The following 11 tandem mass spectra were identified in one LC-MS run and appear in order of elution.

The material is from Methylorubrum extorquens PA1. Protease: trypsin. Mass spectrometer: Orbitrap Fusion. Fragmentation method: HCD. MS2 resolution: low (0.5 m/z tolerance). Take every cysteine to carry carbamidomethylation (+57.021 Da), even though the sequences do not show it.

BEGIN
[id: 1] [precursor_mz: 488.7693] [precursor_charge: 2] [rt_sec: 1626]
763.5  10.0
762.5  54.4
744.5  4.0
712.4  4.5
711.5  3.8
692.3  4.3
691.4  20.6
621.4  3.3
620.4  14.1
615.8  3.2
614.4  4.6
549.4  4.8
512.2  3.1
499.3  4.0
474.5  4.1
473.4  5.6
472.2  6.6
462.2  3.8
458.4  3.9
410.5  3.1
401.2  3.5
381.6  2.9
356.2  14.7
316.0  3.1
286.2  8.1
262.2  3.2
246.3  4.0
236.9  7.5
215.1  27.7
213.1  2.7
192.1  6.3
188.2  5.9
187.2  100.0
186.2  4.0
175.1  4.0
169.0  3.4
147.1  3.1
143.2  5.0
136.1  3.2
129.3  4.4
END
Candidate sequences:
1. TLAAASSLDK - 99%
Mass error: +0.4 ppm
Intensity explained: 69%
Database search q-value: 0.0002
Stretches of unproven order: T1-L2, S7-L8
Peak annotations: [(147.1, "y1"), (262.2, "y2"), (462.2, "y4"), (549.4, "y5"), (620.4, "y6"), (691.4, "y7"), (762.5, "y8"), (215.1, "b2"), (286.2, "b3"), (129.3, "y1-H2O"), (744.5, "y8-H2O"), (187.2, "a2"), (621.4, "y6 iso1"), (692.3, "y7 iso1"), (763.5, "y8 iso1")]

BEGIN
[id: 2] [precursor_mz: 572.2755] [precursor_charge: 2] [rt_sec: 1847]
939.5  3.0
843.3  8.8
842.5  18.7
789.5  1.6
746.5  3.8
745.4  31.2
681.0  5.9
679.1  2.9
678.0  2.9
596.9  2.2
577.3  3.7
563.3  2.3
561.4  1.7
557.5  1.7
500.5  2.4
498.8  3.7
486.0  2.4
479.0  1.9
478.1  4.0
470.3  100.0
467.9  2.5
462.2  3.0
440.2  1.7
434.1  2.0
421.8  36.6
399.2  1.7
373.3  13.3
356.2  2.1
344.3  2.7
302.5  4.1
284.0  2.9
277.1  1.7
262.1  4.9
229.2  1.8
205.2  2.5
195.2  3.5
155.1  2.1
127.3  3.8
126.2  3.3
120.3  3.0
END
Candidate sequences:
1. FGPPPADAESR - 99%
Mass error: +0.7 ppm
Intensity explained: 77%
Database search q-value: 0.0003
Stretches of unproven order: P5-A6, A8-E9, S10-R11
Peak annotations: [(262.1, "y2"), (462.2, "y4"), (577.3, "y5"), (745.4, "y7"), (842.5, "y8"), (421.8, "y8²⁺"), (939.5, "y9"), (470.3, "y9²⁺"), (498.8, "y10²⁺"), (205.2, "b2"), (373.3, "y3-H2O or y7²⁺"), (563.3, "p-H2O²⁺"), (746.5, "y7 iso1"), (843.3, "y8 iso1")]

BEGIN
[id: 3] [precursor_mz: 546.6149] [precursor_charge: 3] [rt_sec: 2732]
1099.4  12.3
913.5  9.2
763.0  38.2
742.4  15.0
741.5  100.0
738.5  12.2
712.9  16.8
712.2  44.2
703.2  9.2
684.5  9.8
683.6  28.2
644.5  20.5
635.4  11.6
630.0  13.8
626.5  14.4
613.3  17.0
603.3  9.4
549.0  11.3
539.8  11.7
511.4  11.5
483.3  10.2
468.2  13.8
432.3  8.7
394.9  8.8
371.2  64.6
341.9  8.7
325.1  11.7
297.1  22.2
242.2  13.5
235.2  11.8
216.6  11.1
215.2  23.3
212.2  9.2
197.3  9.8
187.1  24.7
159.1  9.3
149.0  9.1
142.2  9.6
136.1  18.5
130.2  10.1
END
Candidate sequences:
1. ITGPGIWGDPPDREK - 99%
Mass error: +1.2 ppm
Intensity explained: 56%
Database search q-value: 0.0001
Stretches of unproven order: G3-P4, G5-W7, G8-D9, P11-D12, R13-K15
Peak annotations: [(432.3, "y3"), (644.5, "y5"), (741.5, "y6"), (371.2, "y6²⁺"), (913.5, "y8"), (635.4, "y11²⁺"), (712.2, "y13²⁺"), (763.0, "y14²⁺"), (215.2, "b2"), (130.2, "y1-NH3"), (197.3, "b2-H2O"), (187.1, "a2"), (626.5, "y5-H2O or y11-H2O²⁺"), (159.1, "Imm-W"), (742.4, "y6 iso1")]

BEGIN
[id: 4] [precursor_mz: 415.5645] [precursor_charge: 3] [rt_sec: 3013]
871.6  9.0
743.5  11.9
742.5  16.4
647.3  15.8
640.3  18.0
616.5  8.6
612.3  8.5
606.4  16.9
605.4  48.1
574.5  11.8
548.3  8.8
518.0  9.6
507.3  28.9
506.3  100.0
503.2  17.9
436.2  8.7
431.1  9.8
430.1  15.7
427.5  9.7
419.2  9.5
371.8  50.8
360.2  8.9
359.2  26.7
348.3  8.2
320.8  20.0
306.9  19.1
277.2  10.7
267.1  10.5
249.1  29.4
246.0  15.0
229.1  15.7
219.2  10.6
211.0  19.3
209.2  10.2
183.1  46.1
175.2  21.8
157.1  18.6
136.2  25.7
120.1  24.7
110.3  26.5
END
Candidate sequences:
1. PLYEHVFLAR - 99%
Mass error: +0.3 ppm
Intensity explained: 75%
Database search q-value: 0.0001
Stretches of unproven order: none
Peak annotations: [(175.2, "y1"), (246.0, "y2"), (359.2, "y3"), (506.3, "y4"), (605.4, "y5"), (742.5, "y6"), (371.8, "y6²⁺"), (871.6, "y7"), (436.2, "y7²⁺"), (518.0, "y8²⁺"), (574.5, "y9²⁺"), (211.0, "b2"), (503.2, "b4"), (640.3, "b5"), (320.8, "b5²⁺"), (157.1, "y1-H2O"), (229.1, "y2-NH3"), (183.1, "a2"), (110.3, "Imm-H"), (120.1, "Imm-F"), (136.2, "Imm-Y"), (360.2, "y3 iso1"), (507.3, "y4 iso1"), (606.4, "y5 iso1")]

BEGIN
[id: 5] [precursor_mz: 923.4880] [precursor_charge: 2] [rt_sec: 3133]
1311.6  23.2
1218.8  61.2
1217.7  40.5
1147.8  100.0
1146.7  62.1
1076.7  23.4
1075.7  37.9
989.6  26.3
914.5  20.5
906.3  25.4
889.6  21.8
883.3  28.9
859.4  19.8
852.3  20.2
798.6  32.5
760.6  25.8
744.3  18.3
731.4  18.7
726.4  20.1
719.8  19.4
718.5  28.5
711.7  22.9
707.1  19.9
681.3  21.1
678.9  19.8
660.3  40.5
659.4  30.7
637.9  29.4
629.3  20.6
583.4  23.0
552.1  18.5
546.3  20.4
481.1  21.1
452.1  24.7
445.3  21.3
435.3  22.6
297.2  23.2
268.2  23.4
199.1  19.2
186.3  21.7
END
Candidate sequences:
1. LTANGTAAASDITLTAQAR - 90%
Mass error: +1.2 ppm
Intensity explained: 29%
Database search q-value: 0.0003
Stretches of unproven order: L1-A7, S10-I12, A16-R19
Peak annotations: [(445.3, "y4"), (546.3, "y5"), (659.4, "y6"), (760.6, "y7"), (1075.7, "y10"), (1146.7, "y11"), (1217.7, "y12"), (629.3, "b7"), (268.2, "b3-H2O"), (914.5, "p-H2O²⁺"), (1076.7, "y10 iso1")]

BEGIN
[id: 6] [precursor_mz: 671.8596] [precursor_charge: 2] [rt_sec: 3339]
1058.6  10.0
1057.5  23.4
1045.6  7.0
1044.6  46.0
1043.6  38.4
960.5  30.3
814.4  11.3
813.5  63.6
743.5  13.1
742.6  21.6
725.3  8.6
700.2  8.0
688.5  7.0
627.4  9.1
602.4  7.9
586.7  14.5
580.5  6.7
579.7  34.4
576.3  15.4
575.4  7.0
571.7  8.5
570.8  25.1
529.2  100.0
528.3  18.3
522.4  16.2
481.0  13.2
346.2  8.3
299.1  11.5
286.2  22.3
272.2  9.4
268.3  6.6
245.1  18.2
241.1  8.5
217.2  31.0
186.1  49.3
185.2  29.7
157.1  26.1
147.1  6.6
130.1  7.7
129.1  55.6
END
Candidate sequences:
1. ALTPFADVQQPR - 99%
Mass error: +0.4 ppm
Intensity explained: 52%
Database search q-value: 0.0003
Stretches of unproven order: A1-L2, A6-D7, P11-R12
Peak annotations: [(272.2, "y2"), (528.3, "y4"), (627.4, "y5"), (813.5, "y7"), (960.5, "y8"), (481.0, "y8²⁺"), (1057.5, "y9"), (529.2, "y9²⁺"), (579.7, "y10²⁺"), (185.2, "b2"), (286.2, "b3"), (725.3, "y6-NH3"), (570.8, "y10-H2O²⁺"), (268.3, "b3-H2O"), (157.1, "a2 or y1-H2O"), (814.4, "y7 iso1"), (1058.6, "y9 iso1")]

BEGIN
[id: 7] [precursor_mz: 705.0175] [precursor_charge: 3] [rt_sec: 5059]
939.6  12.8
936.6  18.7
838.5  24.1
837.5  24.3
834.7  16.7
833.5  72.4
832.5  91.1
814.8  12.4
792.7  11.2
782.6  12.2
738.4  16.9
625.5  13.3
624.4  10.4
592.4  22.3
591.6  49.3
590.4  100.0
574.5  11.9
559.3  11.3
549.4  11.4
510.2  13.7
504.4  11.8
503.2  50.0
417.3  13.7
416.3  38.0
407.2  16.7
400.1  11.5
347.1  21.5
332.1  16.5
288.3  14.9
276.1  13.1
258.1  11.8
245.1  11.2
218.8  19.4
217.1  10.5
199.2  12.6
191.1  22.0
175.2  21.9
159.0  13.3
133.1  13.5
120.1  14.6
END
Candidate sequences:
1. AFQYDIVCNGIELSSGAIR - 99%
Mass error: -0.2 ppm
Intensity explained: 56%
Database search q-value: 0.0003
Stretches of unproven order: A1-Q3, D5-I6, N9-I11, E12-L13, G16-A17
Peak annotations: [(175.2, "y1"), (288.3, "y2"), (416.3, "y4"), (503.2, "y5"), (590.4, "y6"), (832.5, "y8"), (559.3, "y11²⁺"), (347.1, "b3"), (510.2, "b4"), (738.4, "b6"), (837.5, "b7"), (191.1, "a2"), (120.1, "Imm-F"), (417.3, "y4 iso1"), (504.4, "y5 iso1"), (591.6, "y6 iso1")]

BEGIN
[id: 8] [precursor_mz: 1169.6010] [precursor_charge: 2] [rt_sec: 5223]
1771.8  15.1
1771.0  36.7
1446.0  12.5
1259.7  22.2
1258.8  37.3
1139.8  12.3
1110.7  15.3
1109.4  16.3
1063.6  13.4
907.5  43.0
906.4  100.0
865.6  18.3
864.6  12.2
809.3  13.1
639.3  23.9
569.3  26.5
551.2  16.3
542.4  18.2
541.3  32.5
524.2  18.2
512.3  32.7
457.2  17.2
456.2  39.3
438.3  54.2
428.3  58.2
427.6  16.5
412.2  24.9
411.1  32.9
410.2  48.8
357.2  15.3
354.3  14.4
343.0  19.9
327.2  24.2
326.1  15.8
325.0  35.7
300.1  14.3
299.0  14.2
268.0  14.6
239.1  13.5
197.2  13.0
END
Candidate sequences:
1. EGVGIIPVEGEPVGVPAVYGEDR - 90%
Mass error: +0.9 ppm
Intensity explained: 52%
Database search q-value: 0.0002
Stretches of unproven order: E1-G4, P7-E11, P12-V15, A17-V18, Y19-R23
Peak annotations: [(639.3, "y5"), (809.3, "y7"), (906.4, "y8"), (1258.8, "y12"), (343.0, "b4"), (456.2, "b5"), (569.3, "b6"), (325.0, "b4-H2O"), (438.3, "b5-H2O"), (551.2, "b6-H2O"), (1063.6, "b11-NH3"), (428.3, "a5"), (541.3, "a6"), (907.5, "y8 iso1"), (1259.7, "y12 iso1")]

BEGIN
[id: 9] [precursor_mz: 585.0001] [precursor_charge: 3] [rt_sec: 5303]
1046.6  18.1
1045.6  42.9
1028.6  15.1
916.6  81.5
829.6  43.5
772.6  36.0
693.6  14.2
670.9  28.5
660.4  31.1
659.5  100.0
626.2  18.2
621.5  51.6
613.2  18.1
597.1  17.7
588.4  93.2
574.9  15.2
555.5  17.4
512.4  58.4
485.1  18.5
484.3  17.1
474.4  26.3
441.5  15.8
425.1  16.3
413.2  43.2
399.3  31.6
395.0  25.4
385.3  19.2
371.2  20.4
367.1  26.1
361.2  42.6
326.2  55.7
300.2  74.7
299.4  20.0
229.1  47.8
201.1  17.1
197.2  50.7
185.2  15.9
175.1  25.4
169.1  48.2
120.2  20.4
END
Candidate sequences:
1. LDALVPVESGLANLSVR - 99%
Mass error: +0.2 ppm
Intensity explained: 66%
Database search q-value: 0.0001
Stretches of unproven order: L1-D2, P6-V7, S15-V16
Peak annotations: [(175.1, "y1"), (361.2, "y3"), (474.4, "y4"), (588.4, "y5"), (659.5, "y6"), (772.6, "y7"), (829.6, "y8"), (916.6, "y9"), (1045.6, "y10"), (621.5, "y12²⁺"), (670.9, "y13²⁺"), (229.1, "b2"), (300.2, "b3"), (413.2, "b4"), (512.4, "b5"), (1028.6, "y10-NH3"), (201.1, "a2"), (385.3, "a4"), (484.3, "a5"), (660.4, "y6 iso1"), (1046.6, "y10 iso1")]

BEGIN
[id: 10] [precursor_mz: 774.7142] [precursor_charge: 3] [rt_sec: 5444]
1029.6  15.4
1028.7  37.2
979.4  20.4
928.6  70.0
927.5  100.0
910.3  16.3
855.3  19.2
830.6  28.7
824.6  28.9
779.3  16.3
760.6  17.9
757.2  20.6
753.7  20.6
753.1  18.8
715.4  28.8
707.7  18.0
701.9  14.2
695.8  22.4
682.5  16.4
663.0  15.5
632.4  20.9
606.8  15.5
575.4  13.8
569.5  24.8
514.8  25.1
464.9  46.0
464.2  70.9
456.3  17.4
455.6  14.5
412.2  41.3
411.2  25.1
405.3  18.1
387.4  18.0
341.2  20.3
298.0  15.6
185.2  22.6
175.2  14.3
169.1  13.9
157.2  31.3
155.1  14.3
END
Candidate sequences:
1. IAPGWAYGFAEMTPDQAEVIR - 90%
Mass error: +2.5 ppm
Intensity explained: 45%
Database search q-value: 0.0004
Stretches of unproven order: I1-A2, P3-M12, Q16-E18, V19-I20
Peak annotations: [(175.2, "y1"), (387.4, "y3"), (715.4, "y6"), (830.6, "y7"), (927.5, "y8"), (464.2, "y8²⁺"), (1028.7, "y9"), (514.8, "y9²⁺"), (185.2, "b2"), (157.2, "a2 or y1-H2O"), (928.6, "y8 iso1"), (1029.6, "y9 iso1")]

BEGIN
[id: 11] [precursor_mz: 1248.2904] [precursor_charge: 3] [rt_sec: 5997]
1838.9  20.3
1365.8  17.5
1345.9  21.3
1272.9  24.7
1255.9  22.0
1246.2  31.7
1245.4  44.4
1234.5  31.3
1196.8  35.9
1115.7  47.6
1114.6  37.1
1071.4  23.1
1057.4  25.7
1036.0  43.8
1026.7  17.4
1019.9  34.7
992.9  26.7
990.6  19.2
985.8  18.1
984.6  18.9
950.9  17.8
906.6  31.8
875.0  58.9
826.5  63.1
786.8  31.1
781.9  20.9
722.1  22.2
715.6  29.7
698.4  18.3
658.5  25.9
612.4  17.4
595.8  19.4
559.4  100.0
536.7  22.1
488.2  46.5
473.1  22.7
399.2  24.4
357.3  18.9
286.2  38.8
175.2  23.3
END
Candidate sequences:
1. AHIEATGPEIFAQTGGAVDGFVCAAGTGGTLAGVAEALR - 90%
Mass error: +1.9 ppm
Intensity explained: 43%
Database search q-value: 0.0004
Stretches of unproven order: A1-E9, F11-Q13, T14-A17, V18-A25, G26-T27, G28-L31, E36-L38
Peak annotations: [(175.2, "y1"), (488.2, "y4"), (559.4, "y5"), (658.5, "y6"), (715.6, "y7"), (786.8, "y8"), (1114.6, "y12"), (1272.9, "y14"), (906.6, "b9"), (1019.9, "b10"), (1365.8, "b13"), (826.5, "b17²⁺"), (698.4, "y7-NH3"), (1026.7, "b21-H2O²⁺"), (1255.9, "b26-H2O²⁺ or y14-NH3")]